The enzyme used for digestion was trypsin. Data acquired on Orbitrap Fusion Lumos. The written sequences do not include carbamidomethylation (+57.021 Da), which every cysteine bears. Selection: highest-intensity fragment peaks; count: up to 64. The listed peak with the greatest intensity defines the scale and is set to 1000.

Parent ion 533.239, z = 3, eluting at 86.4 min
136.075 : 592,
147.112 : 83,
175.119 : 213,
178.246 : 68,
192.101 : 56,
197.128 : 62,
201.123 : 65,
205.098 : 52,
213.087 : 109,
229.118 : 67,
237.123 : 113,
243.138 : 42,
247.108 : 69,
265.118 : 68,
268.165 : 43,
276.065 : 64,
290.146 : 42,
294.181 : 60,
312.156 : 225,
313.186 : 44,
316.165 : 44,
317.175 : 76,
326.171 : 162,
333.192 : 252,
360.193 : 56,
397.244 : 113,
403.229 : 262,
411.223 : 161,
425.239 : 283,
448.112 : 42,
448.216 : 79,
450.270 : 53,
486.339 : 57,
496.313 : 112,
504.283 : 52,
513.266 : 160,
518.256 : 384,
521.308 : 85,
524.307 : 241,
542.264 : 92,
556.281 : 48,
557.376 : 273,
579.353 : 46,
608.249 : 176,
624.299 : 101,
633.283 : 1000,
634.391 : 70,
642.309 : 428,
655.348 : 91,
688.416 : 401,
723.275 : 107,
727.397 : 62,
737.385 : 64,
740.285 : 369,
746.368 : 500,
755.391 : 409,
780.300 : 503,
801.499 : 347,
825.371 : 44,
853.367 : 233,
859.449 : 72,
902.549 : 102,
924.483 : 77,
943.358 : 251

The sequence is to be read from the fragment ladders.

Precursor neutral mass is 1596.695 Da (m/z 533.239, charge state 3+).

y-ion ladder, read starting at the C-terminus, from H2O plus a proton (19.018):
y1 147.112: +128.094 = K
y2 333.192: +186.080 = W
y3 448.216: +115.024 = D
y4 608.249: +160.033 = C(+57.02)
y5 723.275: +115.026 = D
y6 780.300: +57.025 = G
y7 943.358: +163.058 = Y
Step from the last y ion to MH+: 654.34 = a gap (residues unknown)

The b-ion series, read from the N-terminus, with a start of 1.007 (one proton):
b2 197.128: +196.121 = perhaps P + V (order unknown)
b3 312.156: +115.028 = D
b4 425.239: +113.083 = L/I
b5 524.307: +99.068 = V
b6 655.348: +131.041 = M

The steps fix [196.121 Da]DLVMYGDCDWK, where a mass stands for residues that they leave open. Any L could be I.

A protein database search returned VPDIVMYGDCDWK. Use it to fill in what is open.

VP accounts for the 196.121 gap (calc. 196.121).
The whole peptide comes to 1596.695 Da, against 1596.695 measured.

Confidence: 0.90
Other candidates: IPDVVMYGDCDWK (0.10)
Fragment annotation (first sequence): 147.112 y1+, 333.192 y2+, 448.216 y3+, 608.249 y4+, 723.275 y5+, 780.300 y6+, 943.358 y7+, 197.128 b2+, 312.156 b3+, 425.239 b4+, 524.307 b5+, 655.348 b6+, 316.165 y2-NH3+, 397.244 a4+, 496.313 a5+, 326.171 internal PDI, 448.112 internal GDCD, 556.281 internal PDIVM, 136.075 imm Y